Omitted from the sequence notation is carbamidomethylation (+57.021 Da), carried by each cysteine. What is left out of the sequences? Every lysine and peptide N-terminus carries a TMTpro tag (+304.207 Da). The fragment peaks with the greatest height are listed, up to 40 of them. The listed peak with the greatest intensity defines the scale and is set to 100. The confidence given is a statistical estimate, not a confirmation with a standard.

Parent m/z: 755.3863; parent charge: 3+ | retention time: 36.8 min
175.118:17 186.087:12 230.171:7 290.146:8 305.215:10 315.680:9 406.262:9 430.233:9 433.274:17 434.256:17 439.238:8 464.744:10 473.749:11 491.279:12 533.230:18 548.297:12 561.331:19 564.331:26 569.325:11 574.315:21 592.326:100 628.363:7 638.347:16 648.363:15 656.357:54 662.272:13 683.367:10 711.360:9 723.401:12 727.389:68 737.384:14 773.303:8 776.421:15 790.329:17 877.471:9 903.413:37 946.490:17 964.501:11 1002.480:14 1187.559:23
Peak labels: [(175.118, "y1"), (290.146, "y2"), (533.230, "y5"), (662.272, "y6"), (790.329, "y7"), (903.413, "y8"), (1002.480, "y9"), (1187.559, "y11"), (433.274, "b1"), (561.331, "b2"), (648.363, "b3"), (776.421, "b4"), (877.471, "b5"), (964.501, "b6"), (773.303, "y7-NH3"), (946.490, "b6-H2O"), (305.215, "intact tag")]
Candidate peptides:
1. QQSQTSIGQVIQEGGEDR (confidence 99%)
PTMs: only the fixed ones; Theoretical neutral mass: 2263.1365 Da; Error: +0.2 ppm; Backbone bonds with an ion: 14 of 17; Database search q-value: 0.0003; Protein's organism: Homo sapiens; Order taken from the database: G8-Q9, G14-E16

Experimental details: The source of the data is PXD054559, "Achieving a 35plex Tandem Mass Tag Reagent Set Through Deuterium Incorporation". Source organism: Homo sapiens. Digestion was done with trypsin. The method of fragmentation was HCD.